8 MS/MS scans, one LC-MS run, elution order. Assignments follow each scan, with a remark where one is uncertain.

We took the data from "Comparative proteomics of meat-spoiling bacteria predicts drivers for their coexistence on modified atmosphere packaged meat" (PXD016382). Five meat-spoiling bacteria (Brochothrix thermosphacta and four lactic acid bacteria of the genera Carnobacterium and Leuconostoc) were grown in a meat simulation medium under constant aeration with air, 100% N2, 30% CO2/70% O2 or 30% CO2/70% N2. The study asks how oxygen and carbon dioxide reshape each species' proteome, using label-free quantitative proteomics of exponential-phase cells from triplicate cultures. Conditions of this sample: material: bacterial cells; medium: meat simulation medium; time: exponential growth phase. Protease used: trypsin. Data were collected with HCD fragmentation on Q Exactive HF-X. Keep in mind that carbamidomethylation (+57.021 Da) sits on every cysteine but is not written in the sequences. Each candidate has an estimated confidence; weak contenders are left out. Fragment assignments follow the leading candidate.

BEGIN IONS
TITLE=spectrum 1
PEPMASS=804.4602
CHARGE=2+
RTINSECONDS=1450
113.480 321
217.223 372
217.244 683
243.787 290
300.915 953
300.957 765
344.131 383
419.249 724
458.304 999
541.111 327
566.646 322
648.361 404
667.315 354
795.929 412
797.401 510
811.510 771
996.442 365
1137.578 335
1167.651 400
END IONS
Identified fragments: 458.304 y4, 811.510 y7 +PQK, 1167.651 y10 +NNQ, 648.361 y12^2+ +GA, 797.401 b8, 795.929 prec-NH3^2+
Peptide candidates:
1) IAQGANNQPQKPLTK | probable
Mass error: +16.6 ppm

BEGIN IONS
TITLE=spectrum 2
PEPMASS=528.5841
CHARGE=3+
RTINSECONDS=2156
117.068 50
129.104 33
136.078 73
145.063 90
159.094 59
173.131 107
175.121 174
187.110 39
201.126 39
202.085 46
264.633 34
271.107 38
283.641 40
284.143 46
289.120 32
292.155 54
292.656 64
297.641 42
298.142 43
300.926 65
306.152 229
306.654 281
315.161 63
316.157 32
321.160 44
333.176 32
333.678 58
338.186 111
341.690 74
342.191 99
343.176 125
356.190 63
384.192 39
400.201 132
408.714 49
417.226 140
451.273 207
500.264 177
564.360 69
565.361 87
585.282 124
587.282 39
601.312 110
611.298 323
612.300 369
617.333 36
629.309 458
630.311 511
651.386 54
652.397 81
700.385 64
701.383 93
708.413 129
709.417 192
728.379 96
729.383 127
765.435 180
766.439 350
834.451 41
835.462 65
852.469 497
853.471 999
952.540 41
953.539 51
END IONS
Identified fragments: 617.333 y5, 129.104 y1-H2O, 136.078 imm. Y, 159.094 imm. W
Peptide candidates:
1) KCEEYAWEQVNK | uncertain

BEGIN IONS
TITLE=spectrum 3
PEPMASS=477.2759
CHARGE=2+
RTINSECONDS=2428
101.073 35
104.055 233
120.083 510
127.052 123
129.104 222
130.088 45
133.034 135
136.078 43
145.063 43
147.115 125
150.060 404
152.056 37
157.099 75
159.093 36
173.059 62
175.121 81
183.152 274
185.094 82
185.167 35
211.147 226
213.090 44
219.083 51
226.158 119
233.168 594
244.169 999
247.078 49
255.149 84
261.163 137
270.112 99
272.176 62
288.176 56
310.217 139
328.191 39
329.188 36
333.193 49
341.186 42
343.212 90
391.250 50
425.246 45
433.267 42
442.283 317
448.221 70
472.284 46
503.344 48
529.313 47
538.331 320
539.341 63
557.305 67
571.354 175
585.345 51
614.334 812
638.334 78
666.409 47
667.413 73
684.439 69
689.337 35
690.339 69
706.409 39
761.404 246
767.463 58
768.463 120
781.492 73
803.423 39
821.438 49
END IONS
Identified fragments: 147.115 y1 +K, 244.169 y2 +P, 472.284 y4 +LD, 571.354 y5 +V, 684.439 y6 +I, 781.492 y7 +P, 391.250 y7^2+, 173.059 b2 +GD, 270.112 b3 +P, 129.104 y1-H2O, 130.088 y1-NH3, 226.158 y2-H2O, 341.186 y3-H2O, 667.413 y6-NH3, 145.063 a2, 310.217 int. PIV, 328.191 int. VLD, 425.246 int. DPIV, 538.331 int. PIVLD
Peptide candidates:
1) GDPIVLDPK | secure
Mass error: +15.0 ppm

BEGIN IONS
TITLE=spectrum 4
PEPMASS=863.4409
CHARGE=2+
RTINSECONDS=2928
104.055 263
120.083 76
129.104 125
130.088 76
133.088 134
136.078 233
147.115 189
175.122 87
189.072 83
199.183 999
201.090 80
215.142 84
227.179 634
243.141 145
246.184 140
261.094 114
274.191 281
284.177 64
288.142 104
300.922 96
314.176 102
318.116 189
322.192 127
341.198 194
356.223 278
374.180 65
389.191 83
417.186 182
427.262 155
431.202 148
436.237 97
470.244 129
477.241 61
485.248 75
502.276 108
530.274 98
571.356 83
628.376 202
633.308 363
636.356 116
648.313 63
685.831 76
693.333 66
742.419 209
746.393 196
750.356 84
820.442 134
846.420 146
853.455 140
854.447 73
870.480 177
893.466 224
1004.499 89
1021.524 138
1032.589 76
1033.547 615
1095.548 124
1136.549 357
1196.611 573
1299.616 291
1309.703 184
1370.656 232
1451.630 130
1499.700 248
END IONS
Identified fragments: 147.115 y1 +K, 284.177 y2 +H, 341.198 y3 +G, 470.244 y4 +E, 633.308 y5 +Y, 746.393 y6 +I, 893.466 y7 +F, 1021.524 y8 +Q, 1136.549 y9 +D, 1299.616 y10 +Y, 1370.656 y11 +A, 685.831 y11^2+, 1499.700 y12 +E, 750.356 y12^2+, 227.179 b2 +LI, 356.223 b3 +E, 427.262 b4 +A, 129.104 y1-H2O, 130.088 y1-NH3, 1004.499 y8-NH3, 199.183 a2, 201.090 int. EA, 314.176 int. IEA, 477.241 int. IEAY, 120.083 imm. F, 136.078 imm. Y
Peptide candidates:
1) LIEAYDQFIYEGHK | secure
Mass error: +15.2 ppm

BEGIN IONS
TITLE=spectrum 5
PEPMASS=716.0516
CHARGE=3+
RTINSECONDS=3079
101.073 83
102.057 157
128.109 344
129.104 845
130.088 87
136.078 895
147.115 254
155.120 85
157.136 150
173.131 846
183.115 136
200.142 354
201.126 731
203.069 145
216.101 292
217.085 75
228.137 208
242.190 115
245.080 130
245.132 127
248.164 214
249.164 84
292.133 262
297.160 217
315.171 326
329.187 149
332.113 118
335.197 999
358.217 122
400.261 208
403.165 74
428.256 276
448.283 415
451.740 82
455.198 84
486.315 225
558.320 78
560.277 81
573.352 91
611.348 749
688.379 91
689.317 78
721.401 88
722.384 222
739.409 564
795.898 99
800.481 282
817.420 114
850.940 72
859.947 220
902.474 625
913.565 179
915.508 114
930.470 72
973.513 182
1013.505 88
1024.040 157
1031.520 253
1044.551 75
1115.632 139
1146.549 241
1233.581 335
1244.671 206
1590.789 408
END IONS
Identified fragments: 147.115 y1 +K, 248.164 y2 +T, 335.197 y3 +S, 448.283 y4 +I, 611.348 y5 +Y, 739.409 y6 +Q, 902.474 y7 +Y, 451.740 y7^2+, 1031.520 y8 +E, 1146.549 y9 +D, 1233.581 y10 +S, 1590.789 y13 +PFL, 795.898 y13^2+, 859.947 y14^2+ +K, 973.513 y16^2+ +NI, 1024.040 y17^2+ +T, 201.126 b2 +VT, 315.171 b3 +N, 428.256 b4 +I, 800.481 b7 +KPF, 913.565 b8 +L, 1115.632 b10 +SD, 558.320 b10^2+, 1244.671 b11 +E, 129.104 y1-H2O, 130.088 y1-NH3, 721.401 y6-H2O, 722.384 y6-NH3, 1013.505 y8-H2O, 850.940 y14-H2O^2+, 183.115 b2-H2O, 297.160 b3-H2O, 173.131 a2, 400.261 a4, 200.142 int. NI-CO, 203.069 int. SD, 216.101 int. TN, 217.085 int. DE-CO, 228.137 int. NI, 242.190 int. IK, 245.080 int. DE, 245.132 int. PF, 292.133 int. YQ, 329.187 int. TNI, 332.113 int. SDE, 358.217 int. PFL, 455.198 int. YQY, 486.315 int. IKPF, 560.277 int. PFLSD, 101.073 imm. Q, 102.057 imm. E, 136.078 imm. Y
Peptide candidates:
1) VTNIKPFLSDEYQYISTK | secure
Mass error: +15.6 ppm

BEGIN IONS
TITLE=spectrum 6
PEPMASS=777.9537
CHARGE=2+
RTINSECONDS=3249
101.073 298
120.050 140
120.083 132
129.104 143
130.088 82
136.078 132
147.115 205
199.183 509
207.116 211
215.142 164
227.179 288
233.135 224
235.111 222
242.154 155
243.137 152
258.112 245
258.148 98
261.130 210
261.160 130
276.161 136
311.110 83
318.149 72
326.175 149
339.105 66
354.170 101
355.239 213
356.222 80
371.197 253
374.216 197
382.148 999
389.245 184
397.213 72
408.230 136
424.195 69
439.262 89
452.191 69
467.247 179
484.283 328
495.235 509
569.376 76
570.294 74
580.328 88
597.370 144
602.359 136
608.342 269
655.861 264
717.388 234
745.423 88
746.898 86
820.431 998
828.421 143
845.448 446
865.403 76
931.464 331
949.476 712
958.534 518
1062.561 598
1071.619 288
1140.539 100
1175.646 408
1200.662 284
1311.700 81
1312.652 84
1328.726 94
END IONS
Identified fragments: 147.115 y1 +K, 276.161 y2 +E, 389.245 y3 +I, 602.359 y5 +NV, 717.388 y6 +D, 845.448 y7 +Q, 958.534 y8 +I, 1071.619 y9 +L, 1200.662 y10 +E, 1328.726 y11 +Q, 227.179 b2 +LL, 355.239 b3 +Q, 484.283 b4 +E, 597.370 b5 +L, 129.104 y1-H2O, 130.088 y1-NH3, 258.148 y2-H2O, 828.421 y7-NH3, 1311.700 y11-NH3, 655.861 y11-H2O^2+, 199.183 a2, 569.376 a5, 356.222 int. ELI, 371.197 int. LQE, 101.073 imm. Q
Peptide candidates:
1) LLQELIQDNVIEK | secure
Mass error: +17.0 ppm; Species: Carnobacterium divergens
Probable second peptide in the scan: AYM[+15.9949]LIEPDLSFNK, charge 2, m/z 778.90; its peaks: 235.111 b2, 261.160 y2, 382.148 b3, 408.230 y3, 495.235 b4, 820.431 y7, 949.476 y8, 1062.561 y9, 1175.646 y10

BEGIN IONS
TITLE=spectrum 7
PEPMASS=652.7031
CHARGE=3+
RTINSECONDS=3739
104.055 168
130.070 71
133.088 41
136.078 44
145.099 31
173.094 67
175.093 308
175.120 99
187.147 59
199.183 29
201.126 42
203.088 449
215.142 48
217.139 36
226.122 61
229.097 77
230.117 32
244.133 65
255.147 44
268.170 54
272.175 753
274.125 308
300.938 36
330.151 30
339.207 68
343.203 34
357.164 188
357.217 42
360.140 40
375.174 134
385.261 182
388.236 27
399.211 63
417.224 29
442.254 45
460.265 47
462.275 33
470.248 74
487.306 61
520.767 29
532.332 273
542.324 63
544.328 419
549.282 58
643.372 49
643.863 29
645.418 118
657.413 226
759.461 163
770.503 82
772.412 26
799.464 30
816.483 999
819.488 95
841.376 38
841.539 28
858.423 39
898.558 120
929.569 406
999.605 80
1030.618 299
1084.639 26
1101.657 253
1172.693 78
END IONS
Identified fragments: 175.120 y1 +R, 388.236 y3 +NV, 487.306 y4 +V, 544.328 y5 +G, 657.413 y6 +L, 770.503 y7 +I, 841.539 y8 +A, 898.558 y9 +G, 999.605 y10 +T, 229.097 b2 +NN, 360.140 b3 +M, 858.423 b8, 104.055 imm. M
Peptide candidates:
1) NNMANSLLVTGAILGVNVR | secure
Mass error: +12.9 ppm

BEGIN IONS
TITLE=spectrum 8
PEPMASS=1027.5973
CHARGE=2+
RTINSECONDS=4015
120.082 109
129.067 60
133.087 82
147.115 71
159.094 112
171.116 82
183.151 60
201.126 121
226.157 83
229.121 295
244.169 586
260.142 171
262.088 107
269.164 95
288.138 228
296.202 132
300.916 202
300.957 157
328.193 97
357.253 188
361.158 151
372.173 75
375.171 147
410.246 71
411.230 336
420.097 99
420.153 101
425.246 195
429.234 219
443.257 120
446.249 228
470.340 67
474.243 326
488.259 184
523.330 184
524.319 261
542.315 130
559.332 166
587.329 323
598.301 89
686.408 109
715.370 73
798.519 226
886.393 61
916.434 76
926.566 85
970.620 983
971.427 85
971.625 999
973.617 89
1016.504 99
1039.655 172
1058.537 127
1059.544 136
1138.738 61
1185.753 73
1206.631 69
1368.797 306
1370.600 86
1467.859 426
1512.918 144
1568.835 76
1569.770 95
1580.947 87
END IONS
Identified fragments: 147.115 y1 +K, 244.169 y2 +P, 357.253 y3 +L, 470.340 y4 +L, 798.519 y8, 1039.655 y10 +LQ, 1138.738 y11 +V, 1368.797 y13 +DD, 1467.859 y14 +V, 1580.947 y15 +I, 361.158 b4, 474.243 b5 +L, 587.329 b6 +I, 226.157 y2-H2O, 410.246 b5-CH4SO, 523.330 b6-CH4SO, 446.249 a5, 559.332 a6, 262.088 int. GGM[+15.9949], 328.193 int. IVD
Peptide candidates:
1) VGGM[+15.9949]LIVDDVLQGGTILLPK | secure
Mass error: +15.0 ppm; Species: Carnobacterium divergens